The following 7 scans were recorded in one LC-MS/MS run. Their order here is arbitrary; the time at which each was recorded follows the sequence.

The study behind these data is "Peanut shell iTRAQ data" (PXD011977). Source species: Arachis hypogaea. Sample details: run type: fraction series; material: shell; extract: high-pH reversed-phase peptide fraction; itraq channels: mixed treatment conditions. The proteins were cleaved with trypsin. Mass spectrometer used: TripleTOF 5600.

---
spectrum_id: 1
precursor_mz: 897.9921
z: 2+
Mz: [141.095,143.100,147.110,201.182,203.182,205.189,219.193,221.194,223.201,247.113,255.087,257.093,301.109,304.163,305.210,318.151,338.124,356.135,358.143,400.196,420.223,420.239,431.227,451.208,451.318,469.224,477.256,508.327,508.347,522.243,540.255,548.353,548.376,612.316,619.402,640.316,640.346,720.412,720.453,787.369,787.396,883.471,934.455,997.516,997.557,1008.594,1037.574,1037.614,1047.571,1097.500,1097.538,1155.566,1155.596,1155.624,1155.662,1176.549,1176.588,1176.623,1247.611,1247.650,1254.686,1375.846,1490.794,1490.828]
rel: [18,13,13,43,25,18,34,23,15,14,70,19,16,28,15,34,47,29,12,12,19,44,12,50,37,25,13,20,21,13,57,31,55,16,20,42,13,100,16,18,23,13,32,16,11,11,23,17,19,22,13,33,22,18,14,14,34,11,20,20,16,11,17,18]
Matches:
* (itraq8)-N(deam)GYFFLEAPK(itraq8): confident
Annotation:
m/z 451.318: y1
m/z 548.376: y2
m/z 619.402: y3
m/z 1008.594: y6
m/z 1155.662: y7
m/z 420.239: b1
m/z 477.256: b2
m/z 640.316: b3
m/z 787.396: b4
m/z 934.455: b5
m/z 1176.588: b7
m/z 1247.611: b8
m/z 612.316: a3
m/z 305.210: cleaved tag
Elution time: 32.1 minutes

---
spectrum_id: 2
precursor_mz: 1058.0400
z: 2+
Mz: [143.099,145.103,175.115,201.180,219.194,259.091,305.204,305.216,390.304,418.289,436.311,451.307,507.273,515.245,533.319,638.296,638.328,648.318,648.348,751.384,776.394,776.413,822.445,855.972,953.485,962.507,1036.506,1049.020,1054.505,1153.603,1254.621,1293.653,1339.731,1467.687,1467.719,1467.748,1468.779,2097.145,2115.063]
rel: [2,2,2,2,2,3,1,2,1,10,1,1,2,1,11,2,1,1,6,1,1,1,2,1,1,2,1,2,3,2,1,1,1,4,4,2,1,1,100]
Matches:
* (itraq8)-LN(deam)DQWVTMALMGGFAR: confident
Annotation:
m/z 507.273: y5
m/z 638.296: y6
m/z 751.384: y7
m/z 822.445: y8
m/z 953.485: y9
m/z 1054.505: y10
m/z 1153.603: y11
m/z 1467.719: y13
m/z 418.289: b1
m/z 533.319: b2
m/z 648.348: b3
m/z 776.413: b4
m/z 962.507: b5
m/z 1293.653: b8
m/z 1036.506: y10-H2O
m/z 390.304: a1
m/z 1049.020: parent-H2O^2
m/z 2115.063: parent
Elution time: 57.2 minutes

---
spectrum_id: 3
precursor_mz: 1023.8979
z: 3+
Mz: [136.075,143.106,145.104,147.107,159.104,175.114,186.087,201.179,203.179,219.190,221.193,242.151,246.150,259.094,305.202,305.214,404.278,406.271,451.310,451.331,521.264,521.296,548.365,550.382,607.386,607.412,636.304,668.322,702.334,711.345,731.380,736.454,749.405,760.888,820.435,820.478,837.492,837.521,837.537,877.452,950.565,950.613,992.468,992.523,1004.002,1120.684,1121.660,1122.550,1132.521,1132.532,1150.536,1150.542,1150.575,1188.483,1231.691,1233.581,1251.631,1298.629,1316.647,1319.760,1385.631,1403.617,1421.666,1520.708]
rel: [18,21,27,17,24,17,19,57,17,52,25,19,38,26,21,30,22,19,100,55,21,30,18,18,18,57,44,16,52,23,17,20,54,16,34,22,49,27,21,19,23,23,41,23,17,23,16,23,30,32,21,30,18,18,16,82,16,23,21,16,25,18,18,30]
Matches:
* (itraq8)-TN(deam)DLAGDGTTTSVVLAQGLITEGVK(itraq8): fairly confident
Annotation:
m/z 451.310: y1
m/z 550.382: y2
m/z 607.412: y3
m/z 736.454: y4
m/z 837.492: y5
m/z 950.565: y6
m/z 1120.684: y8
m/z 1319.760: y10
m/z 521.296: b2
m/z 636.304: b3
m/z 749.405: b4
m/z 820.435: b5
m/z 877.452: b6
m/z 992.468: b7
m/z 1150.542: b9
m/z 820.478: y5-NH3
m/z 1231.691: y9-NH3
m/z 731.380: b4-H2O
m/z 1132.532: b9-H2O
m/z 1233.581: b10-H2O
m/z 1421.666: b12-H2O
m/z 1520.708: b13-H2O
m/z 1122.550: a9
m/z 186.087: internal QG
Elution time: 43.1 minutes

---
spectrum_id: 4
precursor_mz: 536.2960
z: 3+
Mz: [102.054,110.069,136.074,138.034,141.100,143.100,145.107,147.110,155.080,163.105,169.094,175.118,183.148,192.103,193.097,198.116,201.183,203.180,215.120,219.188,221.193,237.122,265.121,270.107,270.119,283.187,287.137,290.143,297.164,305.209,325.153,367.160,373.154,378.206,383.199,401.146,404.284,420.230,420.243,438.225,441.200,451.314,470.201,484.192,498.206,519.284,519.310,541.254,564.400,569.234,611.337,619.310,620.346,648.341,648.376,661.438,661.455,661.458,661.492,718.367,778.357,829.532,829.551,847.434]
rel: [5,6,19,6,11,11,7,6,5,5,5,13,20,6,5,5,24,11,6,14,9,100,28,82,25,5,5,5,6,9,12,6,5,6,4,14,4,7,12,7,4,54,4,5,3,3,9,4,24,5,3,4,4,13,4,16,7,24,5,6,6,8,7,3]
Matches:
* TYLPGDMPAPLK(itraq8): confident
Annotation:
m/z 451.314: y1
m/z 564.400: y2
m/z 661.455: y3
m/z 829.551: y5
m/z 265.121: b2
m/z 378.206: b3
m/z 778.357: b7
m/z 237.122: a2
m/z 498.206: internal PGDMP
m/z 136.074: immonium Y
Elution time: 22.9 minutes

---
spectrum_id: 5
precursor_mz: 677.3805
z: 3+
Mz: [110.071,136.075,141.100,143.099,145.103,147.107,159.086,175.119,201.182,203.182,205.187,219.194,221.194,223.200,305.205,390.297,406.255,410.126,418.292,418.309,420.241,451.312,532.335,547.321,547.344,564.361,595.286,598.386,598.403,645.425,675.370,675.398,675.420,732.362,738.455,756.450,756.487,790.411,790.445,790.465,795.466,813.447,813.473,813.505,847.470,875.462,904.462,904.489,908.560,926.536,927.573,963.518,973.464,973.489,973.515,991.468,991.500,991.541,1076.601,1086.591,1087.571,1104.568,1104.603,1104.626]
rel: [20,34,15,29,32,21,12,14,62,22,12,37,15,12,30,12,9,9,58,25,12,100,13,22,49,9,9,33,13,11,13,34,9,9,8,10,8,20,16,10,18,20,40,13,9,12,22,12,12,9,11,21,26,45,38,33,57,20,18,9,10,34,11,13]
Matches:
* (itraq8)-LEQN(deam)GGSIIGGTFK(itraq8): confident
Annotation:
m/z 451.312: y1
m/z 598.386: y2
m/z 756.450: y4
m/z 813.473: y5
m/z 418.292: b1
m/z 547.344: b2
m/z 675.398: b3
m/z 790.411: b4
m/z 904.462: b6
m/z 991.500: b7
m/z 1104.568: b8
m/z 738.455: y4-H2O
m/z 795.466: y5-H2O
m/z 908.560: y6-H2O
m/z 973.489: b7-H2O
m/z 1086.591: b8-H2O
m/z 1087.571: b8-NH3
m/z 390.297: a1
Elution time: 26.6 minutes

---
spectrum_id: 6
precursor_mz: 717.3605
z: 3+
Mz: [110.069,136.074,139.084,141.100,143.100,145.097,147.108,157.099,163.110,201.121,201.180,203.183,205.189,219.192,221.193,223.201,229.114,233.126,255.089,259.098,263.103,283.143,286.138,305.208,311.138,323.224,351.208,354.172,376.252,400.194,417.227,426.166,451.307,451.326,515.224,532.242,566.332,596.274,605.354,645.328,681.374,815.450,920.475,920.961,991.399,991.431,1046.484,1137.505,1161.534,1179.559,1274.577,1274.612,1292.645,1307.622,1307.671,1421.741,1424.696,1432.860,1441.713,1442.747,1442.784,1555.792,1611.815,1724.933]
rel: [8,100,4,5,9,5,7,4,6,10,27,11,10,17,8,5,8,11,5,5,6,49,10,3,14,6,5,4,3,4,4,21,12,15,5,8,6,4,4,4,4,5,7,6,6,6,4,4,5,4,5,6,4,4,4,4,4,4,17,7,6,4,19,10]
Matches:
* YFDLGLPYRDQTDDK(itraq8): confident
Annotation:
m/z 451.326: y1
m/z 681.374: y3
m/z 1441.713: y9
m/z 1611.815: y11
m/z 1724.933: y12
m/z 920.475: y13^2
m/z 311.138: b2
m/z 426.166: b3
m/z 596.274: b5
m/z 1424.696: y9-NH3
m/z 283.143: a2
m/z 263.103: internal FD
m/z 286.138: internal DLG
m/z 400.194: internal RDQ
m/z 417.227: internal PYR
m/z 136.074: immonium Y
Elution time: 24.7 minutes

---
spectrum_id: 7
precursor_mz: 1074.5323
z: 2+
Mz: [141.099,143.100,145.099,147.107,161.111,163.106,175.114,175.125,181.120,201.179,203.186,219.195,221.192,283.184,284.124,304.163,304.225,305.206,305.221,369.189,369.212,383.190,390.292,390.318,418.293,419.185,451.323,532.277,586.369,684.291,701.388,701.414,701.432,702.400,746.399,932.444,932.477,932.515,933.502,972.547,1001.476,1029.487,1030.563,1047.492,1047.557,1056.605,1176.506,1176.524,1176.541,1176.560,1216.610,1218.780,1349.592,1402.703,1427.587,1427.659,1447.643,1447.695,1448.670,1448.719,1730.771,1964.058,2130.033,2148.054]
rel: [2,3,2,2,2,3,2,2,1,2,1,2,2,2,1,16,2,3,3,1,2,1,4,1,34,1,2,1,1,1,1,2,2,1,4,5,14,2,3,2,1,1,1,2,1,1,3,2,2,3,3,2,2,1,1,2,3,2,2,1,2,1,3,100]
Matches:
* (itraq8)-LPADVGDEN(deam)GETIIDER: confident
Annotation:
m/z 304.163: y2
m/z 419.185: y3
m/z 532.277: y4
m/z 746.399: y6
m/z 932.477: y8
m/z 1047.492: y9
m/z 1176.541: y10
m/z 1447.643: y13
m/z 1730.771: y16
m/z 418.293: b1
m/z 701.414: b4
m/z 972.547: b7
m/z 1216.610: b9
m/z 1029.487: y9-H2O
m/z 2148.054: parent
m/z 284.124: internal PAD
m/z 383.190: internal PADV
Elution time: 25.1 minutes